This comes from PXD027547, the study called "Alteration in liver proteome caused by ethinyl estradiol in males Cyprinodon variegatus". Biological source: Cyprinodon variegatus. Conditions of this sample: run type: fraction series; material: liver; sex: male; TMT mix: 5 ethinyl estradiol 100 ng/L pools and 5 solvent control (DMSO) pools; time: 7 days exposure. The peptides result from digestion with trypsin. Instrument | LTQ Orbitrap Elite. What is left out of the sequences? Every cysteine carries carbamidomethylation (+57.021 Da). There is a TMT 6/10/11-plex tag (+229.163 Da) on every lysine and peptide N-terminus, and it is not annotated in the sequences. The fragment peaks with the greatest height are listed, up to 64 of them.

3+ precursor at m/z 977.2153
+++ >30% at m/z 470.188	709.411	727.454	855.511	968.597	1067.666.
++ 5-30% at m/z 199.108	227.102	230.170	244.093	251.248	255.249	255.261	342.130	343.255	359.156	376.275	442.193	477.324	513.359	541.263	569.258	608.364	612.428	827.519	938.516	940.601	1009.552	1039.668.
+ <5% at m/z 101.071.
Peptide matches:
1) IGLVDQLVPEDQVLTAATQTMTK 0.99
Mods: only the fixed ones; Elemental formula: C123[13C]8H223N29[15N]2O41S; Error: -0.2 ppm; Intensity explained: 86%; Cleavages seen: 13 of 22; Source protein: Enoyl-CoA delta isomerase 1, mitochondrial (A0A3Q2DX51); Protein positions: 214-236; Measured neutral mass: 2928.624 Da
Peaks accounted for:
* 855.511 = b6
* 1067.666 = b8
* 968.597 = b7
* 727.454 = b5
* 470.188 = internal PEDQ
* 709.411 = y4
* 230.170 = intact tag
* 513.359 = b3
* 342.130 = internal PED
* 612.428 = b4
* 477.324 = y2
* 608.364 = y3
* 938.516 = y6
* 569.258 = internal PEDQV
* 376.275 = y1
* 227.102 = internal PE
* 244.093 = internal DQ
* 1009.552 = y7
* 940.601 = a7
* 827.519 = a6
* 199.108 = internal PE-CO
* 1039.668 = a8
* 343.255 = b1
* 101.071 = imm(Q)